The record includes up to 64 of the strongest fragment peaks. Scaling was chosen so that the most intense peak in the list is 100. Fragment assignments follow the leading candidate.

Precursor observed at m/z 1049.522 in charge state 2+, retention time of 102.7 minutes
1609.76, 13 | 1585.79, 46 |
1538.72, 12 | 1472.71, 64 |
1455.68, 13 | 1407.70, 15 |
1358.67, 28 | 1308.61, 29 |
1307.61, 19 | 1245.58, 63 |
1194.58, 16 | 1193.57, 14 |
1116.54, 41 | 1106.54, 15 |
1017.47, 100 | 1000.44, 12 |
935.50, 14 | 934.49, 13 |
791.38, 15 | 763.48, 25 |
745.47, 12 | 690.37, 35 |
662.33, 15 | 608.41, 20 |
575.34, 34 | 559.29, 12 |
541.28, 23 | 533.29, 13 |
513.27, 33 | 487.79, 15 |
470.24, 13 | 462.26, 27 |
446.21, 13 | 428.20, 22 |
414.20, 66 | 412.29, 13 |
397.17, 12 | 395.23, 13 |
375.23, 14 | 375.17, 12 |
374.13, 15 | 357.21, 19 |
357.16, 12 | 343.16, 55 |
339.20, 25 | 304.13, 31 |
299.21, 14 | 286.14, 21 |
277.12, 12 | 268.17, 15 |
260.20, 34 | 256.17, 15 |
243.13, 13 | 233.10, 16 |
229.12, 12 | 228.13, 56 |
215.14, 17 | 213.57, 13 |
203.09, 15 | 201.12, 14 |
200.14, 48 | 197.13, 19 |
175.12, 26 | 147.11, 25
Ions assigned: 175.12 = y1+, 197.13 = internal VP, 200.14 = a2+, 201.12 = internal ID-CO, 215.14 = internal IE-CO, 228.13 = b2+, 229.12 = internal ID, 243.13 = internal IE, 286.14 = internal DAV, 343.16 = b3+, 397.17 = b4-NH3+, 414.20 = b4+, 513.27 = b5+, 533.29 = y4+, 662.33 = y5+, 791.38 = y6+, 1000.44 = y8-NH3+, 1017.47 = y8+, 1116.54 = y9+, 1245.58 = y10+, 1358.67 = y11+, 1455.68 = y12-NH3+, 1472.71 = y12+, 1585.79 = y13+
Best candidate: NIDAVINIEVPEEELMNR
Conf.: 90%
Competing matches: none in contention
PTMs: none; Chemical formula: C89H148N24O32S; Calculated mass: 2097.0412 Da; Cleavages seen: 13 of 17; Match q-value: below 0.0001; Protein match: Adenylate kinase (adk, P65201); Position in protein: 106-123; Organism: Staphylococcus aureus
Further peaks fit a co-eluting peptide: AALTMAMVNSGDMIDLSDIK (2+), giving 147.11 = y1+, 256.17 = b3+, 260.20 = y2+, 357.21 = b4+, 375.23 = y3+, 462.26 = y4+, 559.29 = b6+, 575.34 = y5+, 690.37 = y6+, 934.49 = y8+, 1106.54 = y10+, 1193.57 = y11+, 1307.61 = y12+

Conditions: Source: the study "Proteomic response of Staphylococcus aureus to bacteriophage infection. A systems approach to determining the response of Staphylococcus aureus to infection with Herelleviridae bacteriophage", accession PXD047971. Sample species: Staphylococcus aureus. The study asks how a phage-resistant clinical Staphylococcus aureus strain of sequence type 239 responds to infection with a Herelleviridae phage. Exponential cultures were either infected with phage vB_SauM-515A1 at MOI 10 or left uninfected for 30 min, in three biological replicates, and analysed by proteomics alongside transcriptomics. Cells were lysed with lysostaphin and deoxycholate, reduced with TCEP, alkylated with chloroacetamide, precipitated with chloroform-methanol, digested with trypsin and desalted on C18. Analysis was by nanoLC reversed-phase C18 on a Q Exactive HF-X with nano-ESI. Sample details: strain: SA191REV (sequence type 239); material: cells; medium: LB. The proteins had been digested by trypsin.